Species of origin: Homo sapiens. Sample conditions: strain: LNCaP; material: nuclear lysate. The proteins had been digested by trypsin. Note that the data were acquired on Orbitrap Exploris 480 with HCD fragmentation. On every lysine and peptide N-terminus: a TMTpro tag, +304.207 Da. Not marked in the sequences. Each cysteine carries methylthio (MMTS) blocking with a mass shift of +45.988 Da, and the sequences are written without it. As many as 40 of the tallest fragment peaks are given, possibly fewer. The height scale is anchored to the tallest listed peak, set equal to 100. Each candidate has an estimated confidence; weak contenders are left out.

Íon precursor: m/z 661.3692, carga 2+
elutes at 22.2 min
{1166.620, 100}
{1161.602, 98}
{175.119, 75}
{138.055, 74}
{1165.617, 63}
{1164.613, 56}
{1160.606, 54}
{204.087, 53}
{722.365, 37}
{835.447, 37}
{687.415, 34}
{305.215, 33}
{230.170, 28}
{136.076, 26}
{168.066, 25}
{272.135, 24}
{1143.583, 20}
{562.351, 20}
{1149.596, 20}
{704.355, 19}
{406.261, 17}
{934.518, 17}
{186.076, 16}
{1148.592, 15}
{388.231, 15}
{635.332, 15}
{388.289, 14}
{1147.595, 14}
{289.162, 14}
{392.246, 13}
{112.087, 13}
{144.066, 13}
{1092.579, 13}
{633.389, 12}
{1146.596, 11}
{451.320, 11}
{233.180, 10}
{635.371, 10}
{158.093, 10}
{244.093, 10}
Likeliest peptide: SNESLVVNR (prob. 99%)
Modifications: only the fixed ones; Mass error: -6.3 ppm; Intensity explained: 31%; Protein match: Lamina-associated polypeptide 2, isoforms beta/gamma (TMPO, P42167); Location: 289-297; Measured neutral mass: 1320.724 Da; Peptide ends: one end was not made by the enzyme; Order taken from the database: N2-E3
Assignments:
{1166.620, 100} ?
{1161.602, 98} ?
{175.119, 75} y1
{138.055, 74} ?
{1165.617, 63} ?
{1164.613, 56} ?
{1160.606, 54} ?
{204.087, 53} ?
{722.365, 37} b4
{835.447, 37} b5
{687.415, 34} y6
{305.215, 33} cleaved tag
{230.170, 28} ?
{136.076, 26} ?
{168.066, 25} ?
{272.135, 24} y2-17
{1143.583, 20} ?
{562.351, 20} ?
{1149.596, 20} ?
{704.355, 19} b4-18
{406.261, 17} ?
{934.518, 17} b6
{186.076, 16} ?
{1148.592, 15} ?
{388.231, 15} y3
{635.332, 15} b3
{388.289, 14} ?
{1147.595, 14} ?
{289.162, 14} y2
{392.246, 13} b1
{112.087, 13} R-17 immonium
{144.066, 13} ?
{1092.579, 13} ?
{633.389, 12} ?
{1146.596, 11} ?
{451.320, 11} ?
{233.180, 10} ?
{635.371, 10} ?
{158.093, 10} y1-17
{244.093, 10} ?